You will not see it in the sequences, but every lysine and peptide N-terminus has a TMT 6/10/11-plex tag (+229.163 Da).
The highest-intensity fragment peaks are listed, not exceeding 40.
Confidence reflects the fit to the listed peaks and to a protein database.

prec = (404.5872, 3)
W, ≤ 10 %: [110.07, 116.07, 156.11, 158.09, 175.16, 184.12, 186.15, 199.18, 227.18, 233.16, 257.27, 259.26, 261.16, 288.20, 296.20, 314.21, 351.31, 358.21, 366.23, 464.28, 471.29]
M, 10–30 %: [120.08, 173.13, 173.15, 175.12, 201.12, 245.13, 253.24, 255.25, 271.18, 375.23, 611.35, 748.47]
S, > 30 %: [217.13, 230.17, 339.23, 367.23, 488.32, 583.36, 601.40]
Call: HPFILSIR
Confidence: almost certain, 99%
Lower-ranked matches: nothing close
Mods: only the fixed ones
Chemical formula: C55[13C]4H95N14[15N]O12
Monoisotopic mass: 1210.7389 Da
Precursor mass error: +0.7 ppm
Share of listed intensity explained: 87%
Bond coverage: 7 of 7
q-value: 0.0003
Measured neutral mass: 1210.740 Da
Residues the ladder does not order: none
Matched peaks: y1 at 175.12, y2 at 288.20, y3 at 375.23, y4 at 488.32, y5 at 601.40, y6 at 748.47, b1 at 367.23, b1 2+ at 184.12, b2 at 464.28, b3 at 611.35, y1-NH3 at 158.09, y2-NH3 at 271.18, y3-NH3 at 358.21, y4-NH3 at 471.29, y6-NH3 2+ at 366.23, a1 at 339.23, a3 at 583.36, int(LS-CO) at 173.13, int(IL-CO) at 199.18, int(LS) at 201.12, int(PF-CO) at 217.13, int(IL) at 227.18, int(FI-CO) at 233.16, int(PF) at 245.13, int(FI) at 261.16, int(ILS-H2O) at 296.20, int(ILS) at 314.21, imm(H) at 110.07, imm(F) at 120.08, cleaved tag at 230.17

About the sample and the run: Material from Lathyrus oleraceus subsp. oleraceus was analysed. The sample: material: seed protein isolate. The enzyme used for digestion was trypsin. Instrument of acquisition: Q Exactive.